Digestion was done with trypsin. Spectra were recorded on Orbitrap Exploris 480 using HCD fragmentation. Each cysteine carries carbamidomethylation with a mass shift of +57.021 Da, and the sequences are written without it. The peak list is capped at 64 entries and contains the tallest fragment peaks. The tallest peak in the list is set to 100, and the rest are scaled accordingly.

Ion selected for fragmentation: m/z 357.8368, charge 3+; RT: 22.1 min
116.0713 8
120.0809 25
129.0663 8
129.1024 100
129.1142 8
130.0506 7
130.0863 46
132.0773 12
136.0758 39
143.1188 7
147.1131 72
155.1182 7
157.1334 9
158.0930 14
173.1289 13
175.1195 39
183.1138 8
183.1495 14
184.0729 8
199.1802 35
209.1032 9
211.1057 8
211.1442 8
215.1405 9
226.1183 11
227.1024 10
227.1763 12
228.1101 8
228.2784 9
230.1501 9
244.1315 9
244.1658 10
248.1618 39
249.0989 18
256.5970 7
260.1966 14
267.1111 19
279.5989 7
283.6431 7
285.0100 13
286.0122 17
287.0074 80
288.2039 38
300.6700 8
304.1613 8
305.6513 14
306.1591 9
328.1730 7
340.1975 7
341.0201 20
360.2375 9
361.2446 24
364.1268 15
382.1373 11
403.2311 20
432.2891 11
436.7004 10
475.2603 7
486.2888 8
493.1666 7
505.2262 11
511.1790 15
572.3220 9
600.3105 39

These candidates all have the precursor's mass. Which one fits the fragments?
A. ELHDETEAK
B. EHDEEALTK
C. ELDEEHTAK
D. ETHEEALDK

Candidate B: EHDEEALTK.

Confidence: 0.99
Ions assigned: 116.0713 [y2-NH3(2+)], 129.1024 [y1-H2O], 130.0863 [y1-NH3], 147.1131 [y1], 230.1501 [y2-H2O], 248.1618 [y2], 249.0989 [b2-H2O], 267.1111 [b2], 361.2446 [y3], 364.1268 [b3-H2O], 382.1373 [b3], 432.2891 [y4], 493.1666 [b4-H2O], 511.1790 [b4]